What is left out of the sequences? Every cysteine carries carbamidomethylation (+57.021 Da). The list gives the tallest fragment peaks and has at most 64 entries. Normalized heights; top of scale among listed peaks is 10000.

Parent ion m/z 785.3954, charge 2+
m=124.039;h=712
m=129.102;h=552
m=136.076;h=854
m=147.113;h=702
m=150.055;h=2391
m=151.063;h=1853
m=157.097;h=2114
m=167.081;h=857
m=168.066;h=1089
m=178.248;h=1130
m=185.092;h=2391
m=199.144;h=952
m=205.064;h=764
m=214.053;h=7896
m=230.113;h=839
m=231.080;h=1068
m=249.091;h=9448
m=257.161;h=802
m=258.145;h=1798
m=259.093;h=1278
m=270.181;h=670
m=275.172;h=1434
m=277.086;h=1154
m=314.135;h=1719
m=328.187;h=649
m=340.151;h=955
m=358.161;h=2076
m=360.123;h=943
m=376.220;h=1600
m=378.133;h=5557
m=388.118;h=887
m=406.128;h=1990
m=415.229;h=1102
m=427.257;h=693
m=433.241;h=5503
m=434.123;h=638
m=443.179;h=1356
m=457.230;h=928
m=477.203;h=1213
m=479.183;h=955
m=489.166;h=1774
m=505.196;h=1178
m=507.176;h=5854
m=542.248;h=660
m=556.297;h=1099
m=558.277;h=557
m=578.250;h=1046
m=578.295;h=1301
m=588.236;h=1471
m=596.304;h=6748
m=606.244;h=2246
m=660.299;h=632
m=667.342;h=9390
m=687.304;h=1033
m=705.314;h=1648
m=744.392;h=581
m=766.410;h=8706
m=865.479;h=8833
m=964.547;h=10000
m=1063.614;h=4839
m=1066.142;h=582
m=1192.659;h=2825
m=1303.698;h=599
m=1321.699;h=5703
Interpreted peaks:
* 147.113 = y1
* 275.172 = y2
* 376.220 = y3
* 433.241 = y4
* 596.304 = y5
* 667.342 = y6
* 766.410 = y7
* 865.479 = y8
* 964.547 = y9
* 1063.614 = y10
* 1192.659 = y11
* 1321.699 = y12
* 249.091 = b2
* 378.133 = b3
* 507.176 = b4
* 606.244 = b5
* 705.314 = b6
* 129.102 = y1-H2O
* 257.161 = y2-H2O
* 258.145 = y2-NH3
* 415.229 = y4-H2O
* 578.295 = y5-H2O
* 1303.698 = y12-H2O
* 185.092 = b2-CH4SO
* 231.080 = b2-H2O
* 314.135 = b3-CH4SO
* 360.123 = b3-H2O
* 443.179 = b4-CH4SO
* 489.166 = b4-H2O
* 542.248 = b5-CH4SO
* 588.236 = b5-H2O
* 687.304 = b6-H2O
* 479.183 = a4
* 578.250 = a5
* 199.144 = VV internal
* 230.113 = TQ internal
* 259.093 = EE internal
* 270.181 = VVA internal
* 277.086 = M[Oxidation]E internal
* 328.187 = EVV internal
* 340.151 = EEV-H2O internal
* 358.161 = EEV internal
* 388.118 = M[Oxidation]EE-H2O internal
* 406.128 = M[Oxidation]EE internal
* 427.257 = EVVV internal
* 457.230 = EEVV internal
* 505.196 = M[Oxidation]EEV internal
* 136.076 = immonium Y
Top candidate: TM[Oxidation]EEVVVVAYGTQK (prob. 99%)
Modified residues: oxidation on M2
Calculated monoisotopic mass: 1568.7756 Da
Error: +0.4 ppm
Explained intensity: 84%
Precursor neutral mass: 1568.776 Da

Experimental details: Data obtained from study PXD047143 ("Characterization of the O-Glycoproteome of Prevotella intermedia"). The sample was prepared from Prevotella intermedia ATCC 25611 = DSM 20706. Digestion of the proteins employed trypsin. These spectra were measured on Orbitrap Fusion Lumos.